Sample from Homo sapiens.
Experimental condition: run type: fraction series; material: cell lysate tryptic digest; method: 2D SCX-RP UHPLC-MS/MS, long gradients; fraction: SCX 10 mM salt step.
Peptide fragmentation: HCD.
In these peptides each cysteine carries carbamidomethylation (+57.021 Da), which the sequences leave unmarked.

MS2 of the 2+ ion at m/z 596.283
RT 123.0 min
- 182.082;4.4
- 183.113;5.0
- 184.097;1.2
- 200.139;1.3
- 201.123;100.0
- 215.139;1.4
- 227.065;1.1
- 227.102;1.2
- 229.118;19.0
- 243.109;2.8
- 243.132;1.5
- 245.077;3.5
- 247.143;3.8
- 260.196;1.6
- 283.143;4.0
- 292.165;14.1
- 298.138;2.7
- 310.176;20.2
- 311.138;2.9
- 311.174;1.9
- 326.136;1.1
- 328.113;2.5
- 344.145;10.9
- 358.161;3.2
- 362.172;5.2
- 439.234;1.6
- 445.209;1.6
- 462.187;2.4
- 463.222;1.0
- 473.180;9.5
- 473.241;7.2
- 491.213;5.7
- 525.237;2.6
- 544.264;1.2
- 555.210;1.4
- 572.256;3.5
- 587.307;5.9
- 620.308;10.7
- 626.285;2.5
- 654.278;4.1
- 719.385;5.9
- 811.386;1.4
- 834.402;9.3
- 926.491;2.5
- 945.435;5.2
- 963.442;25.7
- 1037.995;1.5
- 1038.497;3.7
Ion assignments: 182.082: y1+ | 310.176: y2+ | 473.241: y3+ | 620.308: y4+ | 834.402: y6+ | 963.442: y7+ | 229.118: b2+ | 358.161: b3+ | 572.256: b5+ | 292.165: y2-H2O+ | 945.435: y7-H2O+ | 201.123: a2+ | 544.264: a5+ | 215.139: internal IE-CO | 227.065: internal ED-H2O | 243.132: internal IE | 245.077: internal ED | 247.143: internal VF | 283.143: internal FY-CO | 311.138: internal FY | 326.136: internal EDV-H2O | 344.145: internal EDV | 362.172: internal DVF | 439.234: internal FYK | 491.213: internal EDVF | 525.237: internal DVFY
Potential peptides:
- DIEDVFYKY [0.99]
Molecular formula: C57H78N10O18 | Bonds covered: 6 of 8 | Precursor neutral mass: 1190.551 Da | Residues the ladder does not order: D1-I2, D4-V5